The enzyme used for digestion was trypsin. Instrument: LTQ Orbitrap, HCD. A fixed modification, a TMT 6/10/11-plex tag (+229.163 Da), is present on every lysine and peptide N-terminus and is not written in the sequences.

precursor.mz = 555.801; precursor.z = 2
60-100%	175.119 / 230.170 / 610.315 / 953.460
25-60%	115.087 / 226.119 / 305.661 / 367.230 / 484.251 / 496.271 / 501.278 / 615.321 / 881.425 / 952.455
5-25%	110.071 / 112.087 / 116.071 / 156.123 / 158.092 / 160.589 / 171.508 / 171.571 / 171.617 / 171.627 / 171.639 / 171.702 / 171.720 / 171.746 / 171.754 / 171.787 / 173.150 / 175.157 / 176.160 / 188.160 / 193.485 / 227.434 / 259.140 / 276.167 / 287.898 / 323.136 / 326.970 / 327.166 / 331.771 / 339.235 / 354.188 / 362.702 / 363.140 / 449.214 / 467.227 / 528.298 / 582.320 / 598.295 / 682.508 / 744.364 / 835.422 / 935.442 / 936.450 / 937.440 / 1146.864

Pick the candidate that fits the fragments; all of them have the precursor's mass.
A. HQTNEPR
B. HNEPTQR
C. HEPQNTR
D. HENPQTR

Final answer: D, HENPQTR. Matching b and y ions: 3 for A, 6 for B, 7 for C and 10 for D.

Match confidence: 0.90
Peak assignments: H immonium 110.071 | R-NH3 immonium 112.087 | y1-NH3 158.092 | y1 175.119 | int PQ 226.119 | whole tag 230.170 | y2-NH3 259.140 | y2 276.167 | int PQT 327.166 | a1 339.235 | b4++ 354.188 | b1 367.230 | y4-NH3 484.251 | b2 496.271 | y4 501.278 | a3 582.320 | y5-NH3 598.295 | b3 610.315 | y5 615.321 | y6 744.364 | b5 835.422